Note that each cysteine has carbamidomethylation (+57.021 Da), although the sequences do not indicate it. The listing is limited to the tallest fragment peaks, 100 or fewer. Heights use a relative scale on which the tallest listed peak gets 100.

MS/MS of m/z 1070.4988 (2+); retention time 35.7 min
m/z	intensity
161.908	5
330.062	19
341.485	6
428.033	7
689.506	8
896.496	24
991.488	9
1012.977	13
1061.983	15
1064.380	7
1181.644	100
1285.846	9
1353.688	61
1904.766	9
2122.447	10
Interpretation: DANEEIDGDERPVTSHLSR
Confidence in the match: about even, 60%
Close rivals: none
Precursor neutral mass: 2138.983 Da
Annotated peaks: 1181.644 -> y10, 1353.688 -> y12, 896.496 -> y8, 1061.983 -> parent-17^2, 1012.977 -> y18^2

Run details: Digestion enzyme: trypsin.